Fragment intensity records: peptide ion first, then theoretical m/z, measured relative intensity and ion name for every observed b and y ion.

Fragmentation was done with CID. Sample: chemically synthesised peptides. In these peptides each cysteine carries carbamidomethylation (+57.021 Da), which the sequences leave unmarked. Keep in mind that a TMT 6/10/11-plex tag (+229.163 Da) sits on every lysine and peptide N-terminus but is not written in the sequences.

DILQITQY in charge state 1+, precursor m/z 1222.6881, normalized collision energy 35
345.197, 7 (b1)
458.281, 27 (b2)
571.365, 40 (b3)
699.424, 100 (b4)
812.508, 73 (b5)
878.498, 1 (y7)
913.556, 37 (b6)
1041.614, 25 (b7)

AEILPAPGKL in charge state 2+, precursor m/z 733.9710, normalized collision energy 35
301.207, 9 (b1)
430.250, 47 (b2)
489.360, 3 (y2)
543.334, 63 (b3)
546.381, 3 (y3)
643.434, 56 (y4)
656.418, 100 (b4)
668.424, 28 (b9(2+))
714.471, 6 (y5)
753.471, 4 (b5)
811.524, 100 (y6)
824.508, 16 (b6)
924.608, 18 (y7)
1037.692, 6 (y8)
1166.735, 1 (y9)

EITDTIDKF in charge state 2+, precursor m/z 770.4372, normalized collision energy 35
359.213, 21 (b1)
376.231, 10 (y4(2+))
472.297, 15 (b2)
523.344, 100 (y2)
573.345, 8 (b3)
591.334, 1 (y8(2+))
638.371, 12 (y3)
687.898, 35 (b8(2+))
688.371, 81 (b4)
751.455, 17 (y4)
789.419, 11 (b5)
852.503, 65 (y5)
902.503, 9 (b6)
967.530, 13 (y6)
1017.530, 99 (b7)
1068.578, 27 (y7)
1181.661, 19 (y8)

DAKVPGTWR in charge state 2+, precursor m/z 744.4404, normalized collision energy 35
345.197, 5 (b1)
361.198, 1 (y2)
416.234, 2 (b2)
436.784, 1 (b4(2+))
536.827, 2 (y7(2+))
564.345, 2 (b7(2+))
572.345, 100 (y8(2+))
616.320, 17 (y5)
657.385, 7 (b8(2+))
715.389, 4 (y6)
773.492, 7 (b3)
872.561, 12 (b4)
969.613, 1 (b5)
1072.646, 2 (y7)
1127.682, 1 (b7)
1143.684, 8 (y8)
1313.762, 5 (b8)

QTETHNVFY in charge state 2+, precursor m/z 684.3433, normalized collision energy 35
329.150, 3 (y2)
413.716, 7 (b5(2+))
470.738, 52 (b6(2+))
520.272, 100 (b7(2+))
542.261, 1 (y4)
588.319, 7 (b3)
593.806, 46 (b8(2+))
689.367, 2 (b4)
780.367, 3 (y6)
826.426, 6 (b5)
940.469, 2 (b6)
1039.537, 3 (b7)

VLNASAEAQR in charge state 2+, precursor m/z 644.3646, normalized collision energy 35
303.178, 3 (y2)
329.239, 55 (b1)
374.215, 63 (y3)
442.323, 34 (b2)
503.257, 5 (y4)
556.366, 35 (b3)
574.294, 9 (y5)
627.403, 30 (b4)
661.326, 20 (y6)
714.435, 35 (b5)
732.363, 27 (y7)
785.472, 31 (b6)
846.406, 56 (y8)
914.514, 87 (b7)
959.490, 100 (y9)
985.552, 28 (b8)
1113.610, 25 (b9)

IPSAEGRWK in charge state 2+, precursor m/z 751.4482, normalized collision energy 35
343.254, 39 (b1)
376.276, 3 (y1)
470.774, 2 (b7(2+))
527.339, 1 (b3)
562.355, 5 (y2)
563.814, 4 (b8(2+))
580.325, 15 (y8(2+))
598.376, 1 (b4)
718.456, 4 (y3)
727.419, 11 (b5)
775.478, 15 (y4)
904.520, 2 (y5)
940.541, 4 (b7)
975.557, 2 (y6)
1062.589, 1 (y7)
1126.621, 1 (b8)
1159.642, 100 (y8)

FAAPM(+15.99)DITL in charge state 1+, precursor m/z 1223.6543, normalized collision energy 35
377.239, 9 (b1)
448.276, 22 (b2)
519.313, 63 (b3)
616.366, 2 (b4)
705.349, 23 (y6)
763.401, 4 (b5)
776.386, 5 (y7)
847.423, 2 (y8)
878.428, 100 (b6)
991.512, 66 (b7)
1092.560, 39 (b8)

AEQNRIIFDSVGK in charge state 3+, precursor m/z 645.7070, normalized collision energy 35
301.207, 5 (b1)
376.276, 7 (y1)
414.730, 17 (b5(2+))
430.250, 9 (b2)
433.297, 27 (y2)
471.272, 6 (b6(2+))
527.814, 6 (b7(2+))
532.366, 8 (y3)
558.308, 5 (b3)
601.348, 13 (b8(2+))
619.398, 100 (y4)
632.385, 2 (y9(2+))
658.862, 97 (b9(2+))
672.351, 2 (b4)
689.406, 5 (y10(2+))
702.378, 12 (b10(2+))
734.425, 10 (y5)
751.912, 10 (b11(2+))
753.435, 8 (y11(2+))
780.423, 3 (b12(2+))
817.957, 3 (y12(2+))
881.493, 16 (y6)
994.577, 3 (y7)
1107.661, 3 (y8)
1316.716, 2 (b9)

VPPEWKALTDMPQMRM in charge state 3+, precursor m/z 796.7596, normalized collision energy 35
329.239, 14 (b1)
598.366, 5 (b6(2+))
633.884, 11 (b7(2+))
652.387, 4 (b4)
662.311, 16 (y5)
690.426, 5 (b8(2+))
740.950, 6 (b9(2+))
775.906, 33 (y11(2+))
798.464, 2 (b10(2+))
863.984, 7 (b11(2+))
868.946, 17 (y12(2+))
908.379, 3 (y7)
912.510, 1 (b12(2+))
933.467, 4 (y13(2+))
976.539, 3 (b13(2+))
981.994, 6 (y14(2+))
1009.426, 4 (y8)
1030.520, 100 (y15(2+))
1042.060, 2 (b14(2+))
1122.510, 3 (y9)
1193.548, 4 (y10)

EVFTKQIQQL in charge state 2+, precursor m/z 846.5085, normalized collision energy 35
359.213, 15 (b1)
388.219, 1 (y3)
458.281, 12 (b2)
532.331, 5 (b5(2+))
596.361, 23 (b6(2+))
605.350, 9 (b3)
629.362, 1 (y5)
652.903, 44 (b7(2+))
706.397, 5 (b4)
716.932, 97 (b8(2+))
780.961, 100 (b9(2+))
986.620, 7 (y6)
1063.655, 7 (b5)
1087.667, 9 (y7)
1191.714, 9 (b6)
1234.736, 11 (y8)
1304.798, 11 (b7)
1333.804, 8 (y9)
1432.856, 4 (b8)

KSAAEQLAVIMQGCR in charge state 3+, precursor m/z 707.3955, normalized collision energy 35
294.218, 1 (b1(2+))
335.150, 1 (y2)
337.734, 3 (b2(2+))
373.252, 6 (b3(2+))
392.171, 5 (y3)
408.771, 5 (b4(2+))
473.292, 21 (b5(2+))
520.230, 11 (y4)
524.276, 3 (y9(2+))
537.321, 57 (b6(2+))
587.428, 4 (b1)
588.305, 4 (y10(2+))
593.863, 72 (b7(2+))
629.382, 100 (b8(2+))
651.270, 27 (y5)
652.826, 5 (y11(2+))
674.460, 4 (b2)
678.916, 67 (b9(2+))
688.345, 17 (y12(2+))
723.863, 1 (y13(2+))
735.458, 24 (b10(2+))
745.497, 3 (b3)
764.354, 34 (y6)
767.379, 2 (y14(2+))
800.978, 7 (b11(2+))
816.534, 3 (b4)
863.423, 28 (y7)
865.008, 12 (b12(2+))
893.518, 3 (b13(2+))
934.460, 34 (y8)
945.577, 10 (b5)
973.534, 11 (b14(2+))
1047.544, 8 (y9)
1073.635, 4 (b6)
1175.602, 4 (y10)
1186.720, 2 (b7)
1257.757, 6 (b8)
1356.825, 1 (b9)
1375.682, 1 (y12)

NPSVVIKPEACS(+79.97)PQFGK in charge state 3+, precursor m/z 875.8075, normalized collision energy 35
344.213, 3 (b1)
376.276, 13 (y1)
433.297, 2 (y2)
528.298, 1 (b3)
580.366, 2 (y3)
598.892, 7 (b7(2+))
602.275, 11 (y8(2+))
627.366, 2 (b4)
647.418, 1 (b8(2+))
711.940, 7 (b9(2+))
715.323, 2 (y10(2+))
726.435, 3 (b5)
747.458, 3 (b10(2+))
805.477, 24 (y5)
827.474, 9 (b11(2+))
839.519, 100 (b6)
910.973, 1 (b12(2+))
950.494, 1 (y12(2+))
1023.528, 1 (b14(2+))
1093.078, 7 (y15(2+))
1097.063, 1 (b15(2+))
1132.506, 2 (y7)
1141.605, 5 (y16(2+))
1196.777, 2 (b7)
1203.543, 1 (y8)
1332.586, 1 (y9)